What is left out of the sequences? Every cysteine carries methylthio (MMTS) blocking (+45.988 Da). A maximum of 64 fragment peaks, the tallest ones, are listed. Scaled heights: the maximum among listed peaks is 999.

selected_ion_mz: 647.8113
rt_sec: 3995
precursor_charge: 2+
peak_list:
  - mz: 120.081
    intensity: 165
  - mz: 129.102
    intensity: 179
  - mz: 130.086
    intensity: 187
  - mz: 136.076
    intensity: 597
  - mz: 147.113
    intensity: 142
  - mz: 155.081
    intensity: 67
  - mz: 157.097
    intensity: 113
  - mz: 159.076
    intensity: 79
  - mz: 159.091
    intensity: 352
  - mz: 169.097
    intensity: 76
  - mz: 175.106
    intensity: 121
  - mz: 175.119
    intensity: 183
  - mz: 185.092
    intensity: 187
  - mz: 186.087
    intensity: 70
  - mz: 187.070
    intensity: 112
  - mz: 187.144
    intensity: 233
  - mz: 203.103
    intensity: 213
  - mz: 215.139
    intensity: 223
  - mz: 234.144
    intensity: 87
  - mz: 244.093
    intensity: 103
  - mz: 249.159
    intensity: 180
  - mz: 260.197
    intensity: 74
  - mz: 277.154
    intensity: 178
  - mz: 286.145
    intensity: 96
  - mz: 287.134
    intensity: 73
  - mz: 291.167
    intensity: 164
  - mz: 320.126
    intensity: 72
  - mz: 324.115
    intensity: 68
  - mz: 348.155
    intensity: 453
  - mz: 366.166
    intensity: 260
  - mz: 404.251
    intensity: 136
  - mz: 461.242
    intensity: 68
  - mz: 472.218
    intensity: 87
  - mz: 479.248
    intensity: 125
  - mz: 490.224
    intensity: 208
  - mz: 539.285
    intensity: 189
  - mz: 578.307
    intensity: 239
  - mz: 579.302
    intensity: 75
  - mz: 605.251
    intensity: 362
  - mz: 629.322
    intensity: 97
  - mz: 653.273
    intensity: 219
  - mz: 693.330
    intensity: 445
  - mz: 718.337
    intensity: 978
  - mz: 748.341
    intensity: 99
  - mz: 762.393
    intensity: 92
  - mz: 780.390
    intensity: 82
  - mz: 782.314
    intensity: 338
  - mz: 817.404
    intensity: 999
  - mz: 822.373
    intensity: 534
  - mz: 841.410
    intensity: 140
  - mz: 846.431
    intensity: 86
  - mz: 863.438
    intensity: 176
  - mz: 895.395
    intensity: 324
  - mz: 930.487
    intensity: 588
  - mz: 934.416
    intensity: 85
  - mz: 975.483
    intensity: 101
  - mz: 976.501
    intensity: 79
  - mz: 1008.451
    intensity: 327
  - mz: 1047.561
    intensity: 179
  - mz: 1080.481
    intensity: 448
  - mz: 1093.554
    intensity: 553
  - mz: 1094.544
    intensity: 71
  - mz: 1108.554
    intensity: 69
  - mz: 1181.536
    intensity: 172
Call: ITGQLESLECR - very high
Modified residues: only the fixed ones; Theoretical neutral mass: 1293.6057 Da; Precursor mass error: +1.8 ppm; Intensity explained: 16%; Backbone bonds with an ion: 7 of 10; Taxon: Rattus norvegicus; Observed mass: 1293.608 Da
Assignments: 175.12 is y1 +R; 324.12 is y2 +C; 653.27 is y5 +SLE; 782.31 is y6 +E; 895.40 is y7 +L; 1080.48 is y9 +GQ; 1181.54 is y10 +T; 215.14 is b2 +IT; 187.14 is a2

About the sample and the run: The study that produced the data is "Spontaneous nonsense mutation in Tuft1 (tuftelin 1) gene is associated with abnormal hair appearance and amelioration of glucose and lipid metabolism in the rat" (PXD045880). The sample originates from Rattus norvegicus. Recorded for this sample: strain: BXH6 recombinant inbred; material: liver; genotype: wild type. The digesting enzyme was trypsin. Spectra from Orbitrap Exploris 480, fragmentation method HCD.